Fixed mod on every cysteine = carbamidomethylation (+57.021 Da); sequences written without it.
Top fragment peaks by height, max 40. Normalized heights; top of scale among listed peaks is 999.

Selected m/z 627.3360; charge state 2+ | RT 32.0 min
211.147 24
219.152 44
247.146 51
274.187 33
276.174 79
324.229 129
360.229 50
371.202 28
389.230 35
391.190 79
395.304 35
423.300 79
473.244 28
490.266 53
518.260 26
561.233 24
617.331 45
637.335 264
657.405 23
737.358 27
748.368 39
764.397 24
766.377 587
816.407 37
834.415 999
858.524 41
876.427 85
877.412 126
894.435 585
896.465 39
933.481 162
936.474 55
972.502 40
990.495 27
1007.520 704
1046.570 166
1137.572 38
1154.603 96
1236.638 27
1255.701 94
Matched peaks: 1007.520 y8; 766.377 y6; 894.435 y7; 637.335 y5; 877.412 y7-NH3; 1154.603 y9; 876.427 y7-H2O; 391.190 y3; 490.266 y4; 247.146 b2; 360.229 b3; 617.331 b5; 219.152 a2; 748.368 y6-H2O; 1137.572 y9-NH3; 473.244 y4-NH3; 990.495 y8-NH3; 518.260 int(FLQE); 764.397 b6
Putative IDs: {"VFLQEFVDTR": 0.99}
Mods: none
Bond coverage: 7 of 9
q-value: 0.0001
Neutral mass: 1252.657 Da

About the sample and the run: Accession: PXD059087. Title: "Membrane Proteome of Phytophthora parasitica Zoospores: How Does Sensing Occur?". The sample analysed here came from Phytophthora nicotianae. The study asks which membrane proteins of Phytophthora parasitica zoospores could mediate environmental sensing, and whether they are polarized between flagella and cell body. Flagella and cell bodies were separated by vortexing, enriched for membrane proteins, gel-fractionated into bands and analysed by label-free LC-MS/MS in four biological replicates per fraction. Sample conditions: material: zoospore flagella membrane fraction; time: zoospore stage; medium: V8 liquid medium, then 2% water agar for 7 days, zoospores released in water; extract: membrane-enriched (Mem-PER), SDS-PAGE gel band in-gel tryptic digest. The protease used was trypsin. Instrument of acquisition: timsTOF Pro.